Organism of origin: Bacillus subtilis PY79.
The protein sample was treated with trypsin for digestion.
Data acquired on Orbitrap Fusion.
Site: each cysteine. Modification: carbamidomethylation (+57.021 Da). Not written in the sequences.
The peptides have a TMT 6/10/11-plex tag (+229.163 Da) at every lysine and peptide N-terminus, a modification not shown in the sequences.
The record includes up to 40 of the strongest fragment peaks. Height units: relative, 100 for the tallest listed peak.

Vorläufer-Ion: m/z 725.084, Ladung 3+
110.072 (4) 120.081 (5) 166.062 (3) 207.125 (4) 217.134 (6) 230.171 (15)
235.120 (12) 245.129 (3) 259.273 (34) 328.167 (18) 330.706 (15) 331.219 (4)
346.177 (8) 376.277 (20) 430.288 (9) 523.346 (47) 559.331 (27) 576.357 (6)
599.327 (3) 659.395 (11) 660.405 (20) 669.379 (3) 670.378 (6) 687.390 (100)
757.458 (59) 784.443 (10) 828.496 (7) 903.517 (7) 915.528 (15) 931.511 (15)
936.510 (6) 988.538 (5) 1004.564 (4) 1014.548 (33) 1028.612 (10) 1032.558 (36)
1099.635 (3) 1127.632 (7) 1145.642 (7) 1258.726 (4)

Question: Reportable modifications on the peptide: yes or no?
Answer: No, there is none to report.

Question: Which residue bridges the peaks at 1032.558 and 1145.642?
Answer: The interval measures 113.084 and matches leucine or isoleucine (L/I), residue mass 113.084.

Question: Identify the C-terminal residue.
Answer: Lysine, symbol K.

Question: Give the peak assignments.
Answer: 110.072 [immonium H], 120.081 [immonium F], 207.125 [int PH-28], 217.134 [int PF-28], 230.171 [tag ion], 235.120 [int PH], 245.129 [int PF], 328.167 [int PFT-18], 330.706 [y3^2], 331.219 [b1], 346.177 [int PFT], 376.277 [y1], 430.288 [b2], 523.346 [y2], 559.331 [b3], 659.395 [a4], 660.405 [y3], 669.379 [b4-18], 687.390 [b4], 757.458 [y4], 784.443 [b5], 828.496 [y5], 903.517 [a6], 915.528 [y6], 931.511 [b6], 1004.564 [a7], 1014.548 [b7-18], 1028.612 [y7], 1032.558 [b7], 1127.632 [b8-18], 1145.642 [b8], 1258.726 [b9]

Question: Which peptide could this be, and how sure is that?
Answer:
#1 TVEQPFTILSAPHFK [very high]

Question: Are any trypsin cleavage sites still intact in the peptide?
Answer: None were missed.